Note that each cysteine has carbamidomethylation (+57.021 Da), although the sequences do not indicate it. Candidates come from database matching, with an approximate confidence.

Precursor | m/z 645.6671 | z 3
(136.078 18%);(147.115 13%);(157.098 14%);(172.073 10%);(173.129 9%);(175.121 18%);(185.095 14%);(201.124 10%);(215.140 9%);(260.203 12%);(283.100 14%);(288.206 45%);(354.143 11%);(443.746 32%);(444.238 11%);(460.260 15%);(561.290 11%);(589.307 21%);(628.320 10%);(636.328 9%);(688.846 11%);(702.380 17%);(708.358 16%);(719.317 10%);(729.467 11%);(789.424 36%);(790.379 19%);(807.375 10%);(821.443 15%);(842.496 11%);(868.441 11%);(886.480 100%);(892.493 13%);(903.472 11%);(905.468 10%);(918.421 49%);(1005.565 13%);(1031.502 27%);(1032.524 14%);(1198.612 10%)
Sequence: EGGGAEVHAQLPSLEGDLR
Reliability: high, 90%
Mods: none | Elemental formula: C81H131N25O30 | Matched intensity: 61% | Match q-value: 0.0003 | Protein: Neuroblast differentiation-associated protein AHNAK (AHNAK, Q09666) | Organism: Homo sapiens | Order not shown by the fragments: G2-L11, G16-D17
Annotated peaks:
886.480: y8
918.421: b10-18
288.206: y2
789.424: y7
443.746: y8^2
1031.502: b11-18
589.307: y5
175.121: y1
702.380: y6
460.260: y4
185.095: int. PS
157.098: int. PS-28
903.472: y18^2
354.143: b5-18
201.124: int. SL
719.317: b8-18
172.073: int. GGG

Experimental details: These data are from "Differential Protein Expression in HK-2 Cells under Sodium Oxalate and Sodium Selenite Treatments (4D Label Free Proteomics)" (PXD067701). The origin of the sample is Homo sapiens. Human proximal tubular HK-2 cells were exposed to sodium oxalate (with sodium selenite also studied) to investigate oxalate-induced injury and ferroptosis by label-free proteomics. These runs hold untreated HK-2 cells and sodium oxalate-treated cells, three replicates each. Conditions of this sample: strain: HK-2; material: cells; treatment: sodium oxalate. The proteins had been digested by trypsin. MS/MS on Q Exactive, fragmentation by HCD.